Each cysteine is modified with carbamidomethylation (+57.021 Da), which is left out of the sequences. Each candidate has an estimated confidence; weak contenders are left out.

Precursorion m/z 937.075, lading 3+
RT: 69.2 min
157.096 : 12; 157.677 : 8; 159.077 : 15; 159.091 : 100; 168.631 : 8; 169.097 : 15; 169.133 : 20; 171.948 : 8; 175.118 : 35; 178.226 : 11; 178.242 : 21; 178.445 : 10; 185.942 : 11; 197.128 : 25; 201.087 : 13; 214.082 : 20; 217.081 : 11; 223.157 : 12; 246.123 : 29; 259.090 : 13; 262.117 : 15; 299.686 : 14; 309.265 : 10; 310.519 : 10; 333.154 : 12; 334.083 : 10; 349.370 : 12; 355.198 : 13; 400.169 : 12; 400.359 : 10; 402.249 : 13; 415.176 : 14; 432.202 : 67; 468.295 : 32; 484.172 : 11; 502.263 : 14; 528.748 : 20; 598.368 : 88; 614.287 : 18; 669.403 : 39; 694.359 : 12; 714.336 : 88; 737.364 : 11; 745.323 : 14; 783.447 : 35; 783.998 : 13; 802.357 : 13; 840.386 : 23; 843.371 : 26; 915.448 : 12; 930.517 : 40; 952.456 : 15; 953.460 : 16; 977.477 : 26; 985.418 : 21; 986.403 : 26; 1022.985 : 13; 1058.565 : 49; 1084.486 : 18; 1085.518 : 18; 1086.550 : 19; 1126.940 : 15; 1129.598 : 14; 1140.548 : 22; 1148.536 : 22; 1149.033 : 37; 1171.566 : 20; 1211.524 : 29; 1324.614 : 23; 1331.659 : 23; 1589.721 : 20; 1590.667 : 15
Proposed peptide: M[+15.9949]RSDSENGEEEEAAEAGAFNAPVINR
Probability correct: 90%
Close rivals: none in contention
Calculated monoisotopic mass: 2808.2257 Da
Share of listed intensity explained: 21%
Bond coverage: 8 of 25
From protein: cAMP-dependent protein kinase type II-beta regulatory subunit (Prkar2b, P31324)
Peptide ends: one end was not made by the enzyme
Order taken from the database: M1-E15, G17-A18, P22-V23, I24-N25
Fragment assignments:
175.118: y1
402.249: y3
598.368: y5
299.686: y5++
669.403: y6
783.447: y7
930.517: y8
1058.565: y10
1129.598: y11
333.154: internal AFN

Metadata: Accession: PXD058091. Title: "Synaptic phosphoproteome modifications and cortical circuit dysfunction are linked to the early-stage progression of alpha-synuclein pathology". Taxonomy: Mus musculus. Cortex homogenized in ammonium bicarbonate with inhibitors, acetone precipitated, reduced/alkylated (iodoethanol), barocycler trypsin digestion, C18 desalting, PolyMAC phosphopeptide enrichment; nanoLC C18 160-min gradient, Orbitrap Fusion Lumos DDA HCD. Conditions of this sample: strain: C57; material: sensorimotor cortex homogenate; treatment: alpha-synuclein preformed fibrils; time: 3 months post-injection; extract: phosphopeptide enrichment (PolyMAC). Protease used: trypsin. Acquisition: HCD on Orbitrap Fusion Lumos.